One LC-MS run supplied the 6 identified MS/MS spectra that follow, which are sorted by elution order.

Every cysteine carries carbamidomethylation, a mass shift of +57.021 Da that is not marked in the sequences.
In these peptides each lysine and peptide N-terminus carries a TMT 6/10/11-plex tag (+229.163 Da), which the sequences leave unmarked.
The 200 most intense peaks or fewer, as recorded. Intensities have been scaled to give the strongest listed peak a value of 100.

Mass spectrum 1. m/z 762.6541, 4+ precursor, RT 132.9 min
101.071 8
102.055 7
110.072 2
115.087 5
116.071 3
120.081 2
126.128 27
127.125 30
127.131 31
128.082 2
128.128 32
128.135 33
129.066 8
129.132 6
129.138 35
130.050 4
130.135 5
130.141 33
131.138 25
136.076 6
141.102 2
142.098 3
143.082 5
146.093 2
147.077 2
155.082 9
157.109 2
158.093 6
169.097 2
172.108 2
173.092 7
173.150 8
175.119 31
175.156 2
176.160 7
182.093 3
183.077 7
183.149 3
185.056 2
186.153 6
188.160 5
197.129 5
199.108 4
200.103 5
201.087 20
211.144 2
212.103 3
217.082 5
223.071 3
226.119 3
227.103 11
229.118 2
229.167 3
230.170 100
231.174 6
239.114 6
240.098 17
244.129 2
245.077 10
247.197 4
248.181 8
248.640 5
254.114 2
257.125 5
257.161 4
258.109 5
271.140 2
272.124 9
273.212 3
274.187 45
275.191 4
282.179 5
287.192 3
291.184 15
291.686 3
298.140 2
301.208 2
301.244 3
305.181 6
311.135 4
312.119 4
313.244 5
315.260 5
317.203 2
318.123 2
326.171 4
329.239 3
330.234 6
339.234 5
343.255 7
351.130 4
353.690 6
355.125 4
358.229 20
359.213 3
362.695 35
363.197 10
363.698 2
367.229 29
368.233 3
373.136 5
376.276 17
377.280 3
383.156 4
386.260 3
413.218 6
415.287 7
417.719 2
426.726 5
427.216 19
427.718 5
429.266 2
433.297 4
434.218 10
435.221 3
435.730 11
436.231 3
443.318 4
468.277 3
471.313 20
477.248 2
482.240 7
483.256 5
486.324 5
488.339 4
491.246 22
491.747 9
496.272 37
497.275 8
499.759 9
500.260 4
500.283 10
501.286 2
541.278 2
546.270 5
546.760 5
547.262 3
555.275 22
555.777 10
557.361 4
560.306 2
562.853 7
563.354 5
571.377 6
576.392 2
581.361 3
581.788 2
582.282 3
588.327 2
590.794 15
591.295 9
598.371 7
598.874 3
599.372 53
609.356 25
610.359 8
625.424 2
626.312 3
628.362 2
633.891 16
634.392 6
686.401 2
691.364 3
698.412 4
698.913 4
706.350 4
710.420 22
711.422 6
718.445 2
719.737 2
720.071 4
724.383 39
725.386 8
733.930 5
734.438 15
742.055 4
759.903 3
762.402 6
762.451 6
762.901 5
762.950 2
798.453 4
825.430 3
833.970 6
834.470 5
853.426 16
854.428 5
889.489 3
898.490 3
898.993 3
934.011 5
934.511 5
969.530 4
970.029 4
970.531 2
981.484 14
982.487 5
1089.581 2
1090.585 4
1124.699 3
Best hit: HEIDEQQAAEAEAEAAGKPLPEVR via the M+1 peak
Posterior probability: 99%
Ions assigned: 175.12 [y1], 274.19 [y2], 500.28 [y4], 710.42 [y6], 1124.70 [y8], 562.85 [y8²⁺], 598.37 [y9²⁺], 633.89 [y10²⁺], 698.41 [y11²⁺], 733.93 [y12²⁺], 798.45 [y13²⁺], 833.97 [y14²⁺], 898.49 [y15²⁺], 934.01 [y16²⁺], 969.53 [y17²⁺], 367.23 [b1], 496.27 [b2], 248.64 [b2²⁺], 609.36 [b3], 305.18 [b3²⁺], 724.38 [b4], 362.70 [b4²⁺], 853.43 [b5], 427.22 [b5²⁺], 981.48 [b6], 491.25 [b6²⁺], 555.28 [b7²⁺], 590.79 [b8²⁺], 626.31 [b9²⁺], 157.11 [y1-H2O], 158.09 [y1-NH3], 257.16 [y2-NH3], 483.26 [y4-NH3], 889.49 [y15-H2O²⁺], 353.69 [b4-H2O²⁺], 482.24 [b6-H2O²⁺], 546.27 [b7-H2O²⁺], 546.76 [b7-NH3²⁺], 581.79 [b8-H2O²⁺], 582.28 [b8-NH3²⁺], 339.23 [a1], 468.28 [a2], 581.36 [a3], 825.43 [a5], 762.40 [p⁴⁺], 115.09 [internal AA-CO], 129.07 [internal AG], 143.08 [internal AA], 172.11 [internal QA-CO], 173.09 [internal AE-CO], 183.08 [internal AE-H2O], 183.15 [internal PL-CO], 199.11 [internal PE-CO], 200.10 [internal QA], 201.09 [internal AE], 211.14 [internal PL], 217.08 [internal DE-CO], 227.10 [internal PE], 229.12 [internal ID], 240.10 [internal EQ-H2O], 245.08 [internal DE], 254.11 [internal AAE-H2O], 257.13 [internal QQ], 258.11 [internal EQ], 271.14 [internal QAA], 272.12 [internal AAE], 326.17 [internal PEV], 355.13 [internal DEQ-H2O], 373.14 [internal DEQ], 415.29 [internal GK], 486.32 [internal AGK], 557.36 [internal AAGK], 625.42 [internal GKPL], 101.07 [Imm-Q], 102.06 [Imm-E], 110.07 [Imm-H], 230.17 [intact tag], 126.13 [reporter], 127.13 [reporter], 127.13 [reporter], 128.13 [reporter], 128.14 [reporter], 129.13 [reporter], 129.14 [reporter], 130.14 [reporter], 130.14 [reporter], 131.14 [reporter], 231.17 [intact tag 13C], 275.19 [y2 13C], 363.20 [b4²⁺ 13C], 363.70 [b4²⁺ 13C2], 368.23 [b1 13C], 427.72 [b5²⁺ 13C], 491.75 [b6²⁺ 13C], 497.28 [b2 13C], 501.29 [y4 13C], 547.26 [b7-NH3²⁺ 13C], 555.78 [b7²⁺ 13C], 563.35 [y8²⁺ 13C], 591.30 [b8²⁺ 13C], 598.87 [y9²⁺ 13C], 610.36 [b3 13C], 634.39 [y10²⁺ 13C], 698.91 [y11²⁺ 13C], 711.42 [y6 13C], 725.39 [b4 13C], 734.44 [y12²⁺ 13C], 834.47 [y14²⁺ 13C], 854.43 [b5 13C], 898.99 [y15²⁺ 13C], 934.51 [y16²⁺ 13C], 970.03 [y17²⁺ 13C], 970.53 [y17²⁺ 13C2], 982.49 [b6 13C]

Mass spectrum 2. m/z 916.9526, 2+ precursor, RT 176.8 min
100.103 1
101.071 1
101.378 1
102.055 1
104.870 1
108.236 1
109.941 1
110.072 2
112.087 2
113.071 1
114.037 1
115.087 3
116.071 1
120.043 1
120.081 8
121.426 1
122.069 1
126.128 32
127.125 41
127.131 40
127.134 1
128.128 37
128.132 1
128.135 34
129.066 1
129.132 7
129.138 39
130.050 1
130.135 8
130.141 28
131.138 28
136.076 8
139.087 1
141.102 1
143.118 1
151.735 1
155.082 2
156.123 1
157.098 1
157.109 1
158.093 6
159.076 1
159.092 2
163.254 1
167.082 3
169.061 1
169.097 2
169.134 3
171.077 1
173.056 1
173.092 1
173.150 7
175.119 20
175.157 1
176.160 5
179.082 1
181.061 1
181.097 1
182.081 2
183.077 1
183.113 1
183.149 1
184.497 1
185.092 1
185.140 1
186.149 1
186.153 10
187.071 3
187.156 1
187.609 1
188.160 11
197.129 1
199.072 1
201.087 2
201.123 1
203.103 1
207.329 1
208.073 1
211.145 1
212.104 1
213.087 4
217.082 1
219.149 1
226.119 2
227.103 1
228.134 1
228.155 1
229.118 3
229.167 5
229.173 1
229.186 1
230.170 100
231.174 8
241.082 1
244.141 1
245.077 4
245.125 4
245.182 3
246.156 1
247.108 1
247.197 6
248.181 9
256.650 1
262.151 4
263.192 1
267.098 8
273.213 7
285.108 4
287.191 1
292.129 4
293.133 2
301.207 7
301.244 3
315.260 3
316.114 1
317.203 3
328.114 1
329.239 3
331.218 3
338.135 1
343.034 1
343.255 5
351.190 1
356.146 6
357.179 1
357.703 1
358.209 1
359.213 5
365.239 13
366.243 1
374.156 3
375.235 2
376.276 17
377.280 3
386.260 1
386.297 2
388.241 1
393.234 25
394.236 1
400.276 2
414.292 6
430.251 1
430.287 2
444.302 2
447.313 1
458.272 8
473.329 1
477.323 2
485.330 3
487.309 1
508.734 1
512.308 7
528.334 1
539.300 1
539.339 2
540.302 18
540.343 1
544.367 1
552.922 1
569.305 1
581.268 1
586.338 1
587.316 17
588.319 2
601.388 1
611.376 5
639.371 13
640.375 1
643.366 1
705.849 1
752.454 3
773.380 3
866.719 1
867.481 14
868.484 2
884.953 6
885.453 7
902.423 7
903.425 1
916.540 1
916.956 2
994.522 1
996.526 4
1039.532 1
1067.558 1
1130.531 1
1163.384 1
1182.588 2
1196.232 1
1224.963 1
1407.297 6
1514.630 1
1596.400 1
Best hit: YFVLDEADEM(+15.99)LSR
Posterior probability: 99%
Ions assigned: 175.12 [y1], 262.15 [y2], 375.24 [y3], 393.23 [b1], 540.30 [b2], 639.37 [b3], 752.45 [b4], 867.48 [b5], 996.53 [b6], 1067.56 [b7], 1182.59 [b8], 157.11 [y1-H2O], 158.09 [y1-NH3], 244.14 [y2-H2O], 245.13 [y2-NH3], 358.21 [y3-NH3], 458.27 [y4-CH4SO], 587.32 [y5-CH4SO], 773.38 [y7-CH4SO], 902.42 [y8-CH4SO], 1130.53 [y10-CH4SO], 365.24 [a1], 512.31 [a2], 611.38 [a3], 884.95 [p-CH4SO²⁺], 916.96 [p²⁺], 316.11 [internal DEA], 102.06 [Imm-E], 112.09 [Imm-R-NH3], 120.08 [Imm-F], 136.08 [Imm-Y], 230.17 [intact tag], 126.13 [reporter], 127.13 [reporter], 127.13 [reporter], 127.13 [reporter], 128.13 [reporter], 128.13 [reporter], 128.14 [reporter], 129.13 [reporter], 129.14 [reporter], 130.14 [reporter], 130.14 [reporter], 131.14 [reporter], 231.17 [intact tag 13C], 366.24 [a1 13C], 394.24 [b1 13C], 588.32 [y5-CH4SO 13C], 640.38 [b3 13C], 868.48 [b5 13C], 885.45 [p-CH4SO²⁺ 13C], 903.43 [y8-CH4SO 13C]

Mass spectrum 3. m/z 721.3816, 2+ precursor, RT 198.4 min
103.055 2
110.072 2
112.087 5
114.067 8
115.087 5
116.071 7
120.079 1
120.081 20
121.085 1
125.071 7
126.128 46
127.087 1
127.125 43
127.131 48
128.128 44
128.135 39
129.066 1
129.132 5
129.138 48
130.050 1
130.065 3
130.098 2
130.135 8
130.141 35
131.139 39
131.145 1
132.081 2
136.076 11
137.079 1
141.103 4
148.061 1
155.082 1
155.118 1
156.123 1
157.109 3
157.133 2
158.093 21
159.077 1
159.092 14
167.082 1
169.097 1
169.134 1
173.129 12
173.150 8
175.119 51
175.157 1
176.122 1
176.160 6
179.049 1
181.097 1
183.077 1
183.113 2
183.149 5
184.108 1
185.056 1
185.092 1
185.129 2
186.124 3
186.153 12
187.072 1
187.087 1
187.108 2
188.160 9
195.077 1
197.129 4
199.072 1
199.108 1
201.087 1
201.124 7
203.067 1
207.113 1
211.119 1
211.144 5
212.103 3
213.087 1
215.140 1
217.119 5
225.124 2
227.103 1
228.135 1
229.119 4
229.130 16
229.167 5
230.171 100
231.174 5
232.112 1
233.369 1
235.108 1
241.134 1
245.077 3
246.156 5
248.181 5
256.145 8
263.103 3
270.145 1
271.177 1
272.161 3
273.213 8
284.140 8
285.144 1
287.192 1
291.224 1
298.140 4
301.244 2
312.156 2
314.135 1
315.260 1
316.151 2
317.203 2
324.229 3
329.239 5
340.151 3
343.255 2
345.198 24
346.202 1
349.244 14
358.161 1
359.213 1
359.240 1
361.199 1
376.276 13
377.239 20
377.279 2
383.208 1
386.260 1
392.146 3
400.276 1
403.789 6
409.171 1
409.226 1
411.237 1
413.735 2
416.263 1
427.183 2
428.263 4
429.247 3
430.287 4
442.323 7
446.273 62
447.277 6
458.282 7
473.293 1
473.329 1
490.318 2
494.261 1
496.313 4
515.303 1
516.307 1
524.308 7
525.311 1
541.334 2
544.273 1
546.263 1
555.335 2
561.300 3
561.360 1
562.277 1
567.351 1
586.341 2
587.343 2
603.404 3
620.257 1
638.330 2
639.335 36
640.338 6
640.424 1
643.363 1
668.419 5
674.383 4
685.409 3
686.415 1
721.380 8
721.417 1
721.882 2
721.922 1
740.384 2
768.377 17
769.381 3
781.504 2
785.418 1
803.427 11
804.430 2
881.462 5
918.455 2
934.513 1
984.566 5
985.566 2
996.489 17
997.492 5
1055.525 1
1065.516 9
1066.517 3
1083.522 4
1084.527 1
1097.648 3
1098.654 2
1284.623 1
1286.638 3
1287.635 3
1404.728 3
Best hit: FFDELDSIAR
Posterior probability: 99%
Ions assigned: 175.12 [y1], 246.16 [y2], 359.24 [y3], 446.27 [y4], 561.30 [y5], 674.38 [y6], 803.43 [y7], 918.46 [y8], 1065.52 [y9], 377.24 [b1], 524.31 [b2], 639.34 [b3], 768.38 [b4], 881.46 [b5], 996.49 [b6], 1083.52 [b7], 157.11 [y1-H2O], 158.09 [y1-NH3], 229.13 [y2-NH3], 428.26 [y4-H2O], 429.25 [y4-NH3], 544.27 [y5-NH3], 785.42 [y7-H2O], 349.24 [a1], 496.31 [a2], 740.38 [a4], 1055.53 [a7], 721.38 [p²⁺], 157.13 [internal IA-CO], 173.13 [internal SI-CO], 183.11 [internal SI-H2O], 185.06 [internal DS-H2O], 185.13 [internal IA], 201.12 [internal SI], 203.07 [internal DS], 229.12 [internal LD], 235.11 [internal FD-CO], 245.08 [internal DE], 263.10 [internal FD], 272.16 [internal SIA], 298.14 [internal LDS-H2O], 316.15 [internal LDS], 340.15 [internal DEL-H2O], 358.16 [internal DEL], 392.15 [internal FDE], 112.09 [Imm-R-NH3], 120.08 [Imm-F], 230.17 [intact tag], 126.13 [reporter], 127.13 [reporter], 127.13 [reporter], 128.13 [reporter], 128.14 [reporter], 129.13 [reporter], 129.14 [reporter], 130.14 [reporter], 130.14 [reporter], 131.14 [reporter], 131.15 [reporter], 121.09 [Imm-F 13C], 176.12 [y1 13C], 231.17 [intact tag 13C], 447.28 [y4 13C], 525.31 [b2 13C], 640.34 [b3 13C], 721.88 [p²⁺ 13C], 769.38 [b4 13C], 804.43 [y7 13C], 997.49 [b6 13C], 1066.52 [y9 13C], 1084.53 [b7 13C]

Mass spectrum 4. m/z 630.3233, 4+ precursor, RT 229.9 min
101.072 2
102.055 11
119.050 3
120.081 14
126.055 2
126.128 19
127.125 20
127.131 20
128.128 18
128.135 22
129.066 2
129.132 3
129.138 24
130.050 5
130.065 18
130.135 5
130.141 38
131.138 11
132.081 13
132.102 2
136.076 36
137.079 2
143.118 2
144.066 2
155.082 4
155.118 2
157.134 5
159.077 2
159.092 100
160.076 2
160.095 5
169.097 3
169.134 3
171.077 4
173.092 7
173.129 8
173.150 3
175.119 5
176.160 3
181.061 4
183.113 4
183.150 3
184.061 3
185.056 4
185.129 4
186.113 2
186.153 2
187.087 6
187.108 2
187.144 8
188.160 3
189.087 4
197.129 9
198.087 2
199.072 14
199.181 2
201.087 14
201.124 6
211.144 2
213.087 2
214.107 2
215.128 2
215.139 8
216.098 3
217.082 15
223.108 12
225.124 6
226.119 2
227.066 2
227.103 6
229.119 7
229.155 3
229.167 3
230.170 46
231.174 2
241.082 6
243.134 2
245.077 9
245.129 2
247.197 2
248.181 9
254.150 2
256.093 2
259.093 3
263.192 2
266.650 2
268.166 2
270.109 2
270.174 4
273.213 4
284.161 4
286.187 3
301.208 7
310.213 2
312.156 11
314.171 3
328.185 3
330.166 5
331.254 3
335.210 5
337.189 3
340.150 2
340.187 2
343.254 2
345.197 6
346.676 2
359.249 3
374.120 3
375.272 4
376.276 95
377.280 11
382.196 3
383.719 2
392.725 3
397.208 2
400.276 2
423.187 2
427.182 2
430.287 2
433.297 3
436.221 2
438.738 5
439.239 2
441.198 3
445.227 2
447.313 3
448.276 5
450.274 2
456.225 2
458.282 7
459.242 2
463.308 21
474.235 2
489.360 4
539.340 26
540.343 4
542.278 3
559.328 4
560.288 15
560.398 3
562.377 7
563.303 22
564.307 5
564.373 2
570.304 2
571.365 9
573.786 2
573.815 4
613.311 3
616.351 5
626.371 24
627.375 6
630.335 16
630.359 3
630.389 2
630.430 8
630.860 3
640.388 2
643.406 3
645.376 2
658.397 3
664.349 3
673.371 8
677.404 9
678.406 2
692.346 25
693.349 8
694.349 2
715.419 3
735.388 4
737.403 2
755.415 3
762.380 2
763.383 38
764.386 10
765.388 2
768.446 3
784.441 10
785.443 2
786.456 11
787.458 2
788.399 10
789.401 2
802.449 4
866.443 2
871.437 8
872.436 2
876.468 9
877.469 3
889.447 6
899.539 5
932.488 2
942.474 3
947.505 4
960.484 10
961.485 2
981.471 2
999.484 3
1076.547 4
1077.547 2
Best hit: AFDEAIAELDTLDEESYK via the M+1 peak
Posterior probability: 99%
Ions assigned: 376.28 [y1], 539.34 [y2], 270.17 [y2²⁺], 626.37 [y3], 755.42 [y4], 999.48 [y6], 301.21 [b1], 448.28 [b2], 563.30 [b3], 692.35 [b4], 763.38 [b5], 876.47 [b6], 947.51 [b7], 1076.55 [b8], 359.25 [y1-NH3], 737.40 [y4-H2O], 866.44 [y5-H2O], 981.47 [y6-H2O], 273.21 [a1], 664.35 [a4], 735.39 [a5], 312.16 [internal LDT-H2O], 314.17 [internal EAI], 330.17 [internal LDT], 374.12 [internal DEE], 102.06 [Imm-E], 120.08 [Imm-F], 136.08 [Imm-Y], 230.17 [intact tag], 126.13 [reporter], 127.13 [reporter], 127.13 [reporter], 128.13 [reporter], 128.14 [reporter], 129.13 [reporter], 129.14 [reporter], 130.14 [reporter], 130.14 [reporter], 131.14 [reporter], 137.08 [Imm-Y 13C], 231.17 [intact tag 13C], 377.28 [y1 13C], 540.34 [y2 13C], 564.31 [b3 13C], 627.38 [y3 13C], 693.35 [b4 13C], 694.35 [b4 13C2], 764.39 [b5 13C], 765.39 [b5 13C2], 877.47 [b6 13C], 1077.55 [b8 13C]

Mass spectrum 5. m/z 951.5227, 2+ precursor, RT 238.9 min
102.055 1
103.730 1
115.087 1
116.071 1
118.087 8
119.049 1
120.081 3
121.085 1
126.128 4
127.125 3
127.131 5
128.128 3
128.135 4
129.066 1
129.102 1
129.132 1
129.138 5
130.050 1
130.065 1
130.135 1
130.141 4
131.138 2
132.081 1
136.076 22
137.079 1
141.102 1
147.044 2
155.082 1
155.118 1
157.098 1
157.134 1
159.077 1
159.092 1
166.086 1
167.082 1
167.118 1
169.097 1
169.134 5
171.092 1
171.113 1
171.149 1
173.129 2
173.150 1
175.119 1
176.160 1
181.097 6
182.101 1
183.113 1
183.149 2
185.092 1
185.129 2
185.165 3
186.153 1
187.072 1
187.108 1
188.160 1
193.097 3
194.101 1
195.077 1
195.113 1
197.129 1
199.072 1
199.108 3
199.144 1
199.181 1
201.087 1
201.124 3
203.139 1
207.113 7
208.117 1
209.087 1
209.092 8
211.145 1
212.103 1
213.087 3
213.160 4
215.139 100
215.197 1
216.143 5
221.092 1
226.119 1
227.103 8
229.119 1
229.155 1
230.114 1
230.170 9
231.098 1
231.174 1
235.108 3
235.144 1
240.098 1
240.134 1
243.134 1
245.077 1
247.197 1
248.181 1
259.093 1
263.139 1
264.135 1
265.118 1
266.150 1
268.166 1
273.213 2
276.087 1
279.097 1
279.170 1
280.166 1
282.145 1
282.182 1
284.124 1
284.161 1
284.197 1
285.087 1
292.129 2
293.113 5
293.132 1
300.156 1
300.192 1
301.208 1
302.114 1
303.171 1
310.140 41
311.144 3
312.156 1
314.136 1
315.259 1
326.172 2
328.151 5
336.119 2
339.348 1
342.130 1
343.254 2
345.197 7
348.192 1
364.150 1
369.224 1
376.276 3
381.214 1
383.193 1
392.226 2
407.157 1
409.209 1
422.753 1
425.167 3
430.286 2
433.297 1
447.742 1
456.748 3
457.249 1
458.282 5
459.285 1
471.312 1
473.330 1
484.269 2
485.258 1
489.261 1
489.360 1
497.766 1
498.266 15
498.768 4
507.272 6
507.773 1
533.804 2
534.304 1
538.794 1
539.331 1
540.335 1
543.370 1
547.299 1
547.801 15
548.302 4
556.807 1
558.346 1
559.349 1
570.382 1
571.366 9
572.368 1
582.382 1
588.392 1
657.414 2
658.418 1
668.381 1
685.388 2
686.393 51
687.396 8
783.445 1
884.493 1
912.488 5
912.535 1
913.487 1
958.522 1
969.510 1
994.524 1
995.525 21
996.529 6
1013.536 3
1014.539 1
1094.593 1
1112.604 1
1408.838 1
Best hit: DILDPETVVLAYEPV
Posterior probability: 99%
Ions assigned: 118.09 [y1], 215.14 [y2], 345.20 [b1], 458.28 [b2], 571.37 [b3], 686.39 [b4], 783.45 [b5], 912.49 [b6], 1013.54 [b7], 1112.60 [b8], 197.13 [y2-H2O], 326.17 [y3-H2O], 668.38 [b4-H2O], 995.53 [b7-H2O], 1094.59 [b8-H2O], 430.29 [a2], 543.37 [a3], 884.49 [a6], 157.13 [internal LA-CO], 171.15 [internal VV-CO], 173.13 [internal TV-CO], 183.11 [internal TV-H2O], 185.09 [internal DP-CO], 185.13 [internal LA], 185.17 [internal VL-CO], 199.11 [internal PE-CO], 199.14 [internal VV], 201.12 [internal TV], 207.11 [internal AY-CO], 209.09 [internal PE-H2O], 213.09 [internal DP], 213.16 [internal VL], 227.10 [internal PE], 229.12 [internal LD], 231.10 [internal ET], 235.11 [internal AY], 265.12 [internal YE-CO], 282.18 [internal TVV-H2O], 284.20 [internal VLA], 293.11 [internal YE], 300.19 [internal TVV], 310.14 [internal PET-H2O], 328.15 [internal PET], 342.13 [internal DPE], 348.19 [internal LAY], 364.15 [internal AYE], 102.06 [Imm-E], 136.08 [Imm-Y], 230.17 [intact tag], 126.13 [reporter], 127.13 [reporter], 127.13 [reporter], 128.13 [reporter], 128.14 [reporter], 129.13 [reporter], 129.14 [reporter], 130.14 [reporter], 130.14 [reporter], 131.14 [reporter], 137.08 [Imm-Y 13C], 208.12 [internal AY-CO 13C], 216.14 [y2 13C], 231.17 [intact tag 13C], 311.14 [internal PET-H2O 13C], 459.29 [b2 13C], 572.37 [b3 13C], 687.40 [b4 13C], 913.49 [b6 13C], 996.53 [b7-H2O 13C], 1014.54 [b7 13C]

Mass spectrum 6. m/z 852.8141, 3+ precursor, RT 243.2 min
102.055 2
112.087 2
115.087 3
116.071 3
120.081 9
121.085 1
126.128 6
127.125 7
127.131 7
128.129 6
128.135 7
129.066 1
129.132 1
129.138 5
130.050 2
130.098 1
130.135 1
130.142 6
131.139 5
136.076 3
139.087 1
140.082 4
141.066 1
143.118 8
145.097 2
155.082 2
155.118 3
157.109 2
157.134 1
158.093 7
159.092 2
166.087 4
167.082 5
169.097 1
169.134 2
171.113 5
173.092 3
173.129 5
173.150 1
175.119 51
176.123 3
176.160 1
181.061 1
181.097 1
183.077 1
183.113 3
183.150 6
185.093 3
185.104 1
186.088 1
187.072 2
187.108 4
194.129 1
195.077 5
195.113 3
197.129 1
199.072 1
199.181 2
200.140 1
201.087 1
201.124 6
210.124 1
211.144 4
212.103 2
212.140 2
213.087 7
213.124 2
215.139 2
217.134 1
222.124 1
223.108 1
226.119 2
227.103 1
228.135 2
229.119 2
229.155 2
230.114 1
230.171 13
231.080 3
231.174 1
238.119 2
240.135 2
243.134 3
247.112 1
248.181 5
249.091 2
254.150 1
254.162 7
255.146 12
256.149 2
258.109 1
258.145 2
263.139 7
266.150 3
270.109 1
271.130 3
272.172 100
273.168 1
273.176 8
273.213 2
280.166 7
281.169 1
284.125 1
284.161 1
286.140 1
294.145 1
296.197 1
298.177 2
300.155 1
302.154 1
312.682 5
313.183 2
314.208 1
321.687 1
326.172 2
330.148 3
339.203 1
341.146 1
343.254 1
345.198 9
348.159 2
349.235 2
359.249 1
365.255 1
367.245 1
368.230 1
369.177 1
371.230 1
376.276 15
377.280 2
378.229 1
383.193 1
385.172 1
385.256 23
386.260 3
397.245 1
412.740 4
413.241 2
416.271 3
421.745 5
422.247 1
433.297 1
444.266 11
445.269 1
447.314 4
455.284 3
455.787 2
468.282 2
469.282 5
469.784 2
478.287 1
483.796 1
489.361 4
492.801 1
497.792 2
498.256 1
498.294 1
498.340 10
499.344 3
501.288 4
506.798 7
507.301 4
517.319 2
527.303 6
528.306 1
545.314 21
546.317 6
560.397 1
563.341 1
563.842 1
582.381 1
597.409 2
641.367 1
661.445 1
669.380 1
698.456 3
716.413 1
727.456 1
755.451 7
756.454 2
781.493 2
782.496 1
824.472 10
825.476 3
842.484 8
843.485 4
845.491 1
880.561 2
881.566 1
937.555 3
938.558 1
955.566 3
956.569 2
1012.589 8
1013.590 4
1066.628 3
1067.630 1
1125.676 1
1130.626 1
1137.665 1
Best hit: DVTPLSLGLETAGEVM(+15.99)TVLIPR
Posterior probability: 99%
Ions assigned: 175.12 [y1], 272.17 [y2], 385.26 [y3], 498.34 [y4], 597.41 [y5], 698.46 [y6], 845.49 [y7], 1130.63 [y10], 345.20 [b1], 444.27 [b2], 545.31 [b3], 755.45 [b5], 842.48 [b6], 955.57 [b7], 1012.59 [b8], 1125.68 [b9], 157.11 [y1-H2O], 158.09 [y1-NH3], 254.16 [y2-H2O], 255.15 [y2-NH3], 367.25 [y3-H2O], 368.23 [y3-NH3], 781.49 [y7-CH4SO], 880.56 [y8-CH4SO], 1066.63 [y10-CH4SO], 1137.67 [y11-CH4SO], 527.30 [b3-H2O], 824.47 [b6-H2O], 937.56 [b7-H2O], 416.27 [a2], 517.32 [a3], 727.46 [a5], 129.07 [internal AG], 143.12 [internal LG-CO], 145.10 [internal TA-CO], 155.08 [internal TA-H2O], 171.11 [internal LG], 173.09 [internal TA], 173.13 [internal VT-CO], 183.11 [internal VT-H2O], 183.15 [internal PL-CO], 187.07 [internal GE], 201.12 [internal VT], 211.14 [internal PL], 212.10 [internal TAG-H2O], 215.14 [internal LE-CO], 229.12 [internal EV], 230.11 [internal TAG], 231.08 [internal M(+15.99)T-H2O], 240.14 [internal SLG-H2O], 243.13 [internal LE], 247.11 [internal VM(+15.99)], 249.09 [internal M(+15.99)T], 258.11 [internal AGE], 258.15 [internal SLG], 280.17 [internal VTP-H2O], 286.14 [internal GEV], 296.20 [internal LSL-H2O], 298.18 [internal VTP], 300.16 [internal GLE], 314.21 [internal LSL], 330.15 [internal VM(+15.99)T-H2O], 348.16 [internal VM(+15.99)T], 371.23 [internal LSLG], 413.24 [internal LGLE], 468.28 [internal PLSLG], 102.06 [Imm-E], 112.09 [Imm-R-NH3], 230.17 [intact tag], 126.13 [reporter], 127.13 [reporter], 127.13 [reporter], 128.13 [reporter], 128.14 [reporter], 129.13 [reporter], 129.14 [reporter], 130.14 [reporter], 130.14 [reporter], 131.14 [reporter], 176.12 [y1 13C], 231.17 [intact tag 13C], 256.15 [y2-NH3 13C], 273.18 [y2 13C], 281.17 [internal VTP-H2O 13C], 386.26 [y3 13C], 445.27 [b2 13C], 499.34 [y4 13C], 528.31 [b3-H2O 13C], 546.32 [b3 13C], 756.45 [b5 13C], 782.50 [y7-CH4SO 13C], 825.48 [b6-H2O 13C], 843.49 [b6 13C], 881.57 [y8-CH4SO 13C], 938.56 [b7-H2O 13C], 956.57 [b7 13C], 1013.59 [b8 13C], 1067.63 [y10-CH4SO 13C]

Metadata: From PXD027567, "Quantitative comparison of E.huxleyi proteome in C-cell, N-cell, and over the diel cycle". The sample was obtained from Emiliania huxleyi. The peptides come from proteins digested with trypsin. These are HCD spectra acquired on Q Exactive HF.